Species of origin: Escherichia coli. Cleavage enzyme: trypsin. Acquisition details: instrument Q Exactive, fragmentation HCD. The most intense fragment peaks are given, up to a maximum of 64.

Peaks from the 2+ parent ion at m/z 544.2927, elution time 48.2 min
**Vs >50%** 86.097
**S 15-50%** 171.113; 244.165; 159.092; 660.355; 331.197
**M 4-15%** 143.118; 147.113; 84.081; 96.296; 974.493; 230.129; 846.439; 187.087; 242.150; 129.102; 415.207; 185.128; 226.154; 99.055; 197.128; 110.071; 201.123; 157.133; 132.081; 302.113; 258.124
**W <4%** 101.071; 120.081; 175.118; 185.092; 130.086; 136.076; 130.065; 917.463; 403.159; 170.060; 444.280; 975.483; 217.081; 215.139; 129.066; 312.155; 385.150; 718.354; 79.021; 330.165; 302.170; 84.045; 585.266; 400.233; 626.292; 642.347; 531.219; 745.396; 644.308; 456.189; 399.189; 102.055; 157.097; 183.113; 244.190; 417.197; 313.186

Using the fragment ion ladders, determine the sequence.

Neutral mass 1086.571 Da (precursor m/z 544.2927, 2+).

The y-ion series, read from the C-terminus, with a start of 19.018 (water plus a proton):
y1 147.113: +128.095 = K
y2 244.165: +97.052 = P
y3 331.197: +87.032 = S
y4 444.280: +113.083 = L/I
y6 660.355: +216.075 = a gap that may be D + T, or E + S (this step gives no order)
y7 846.439: +186.084 = W
y8 917.463: +71.024 = A
y9 974.493: +57.030 = G
MH+ - last y ion: 113.09 = L/I

b series, read from the N-terminus, starting from a proton (1.007):
b2 171.113: +170.106 = a gap that may be A + V, or G + L/I (this step gives no order)
b3 242.150: +71.037 = A
b(n) 644.308: +402.158 = an unread stretch

Reading, N- to C-terminus: LGAW[216.075 Da]LSPK (unresolved stretches are given as masses). L is written for L/I.

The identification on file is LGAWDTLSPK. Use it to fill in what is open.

216.075 = DT (calculated 216.075)
Peptide mass: 1086.571 Da (calculated).

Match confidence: 0.99
Fragment matches: 84.081 = imm(K-NH3) | 86.097 = imm(L/I) | 101.071 = int. GA-CO | 129.066 = int. GA | 129.102 = y1-H2O | 130.086 = y1-NH3 | 143.118 = a2 | 147.113 = y1 | 157.097 = int. SP-CO | 159.092 = imm(W) | 171.113 = b2 | 183.113 = int. LS-H2O | 185.092 = int. SP | 197.128 = int. TL-H2O | 201.123 = int. LS | 215.139 = int. TL | 217.081 = int. DT | 226.154 = y2-H2O | 230.129 = int. AW-CO | 242.150 = b3 | 244.165 = y2 | 258.124 = int. AW | 302.113 = int. WD | 302.170 = int. TLS | 312.155 = int. DTL-H2O | 313.186 = y3-H2O | 330.165 = int. DTL | 331.197 = y3 | 385.150 = int. WDT-H2O | 403.159 = int. WDT | 415.207 = y7-NH3++ | 417.197 = int. DTLS | 444.280 = y4 | 626.292 = b6-H2O | 642.347 = y6-H2O | 644.308 = b6 | 660.355 = y6 | 846.439 = y7 | 917.463 = y8 | 974.493 = y9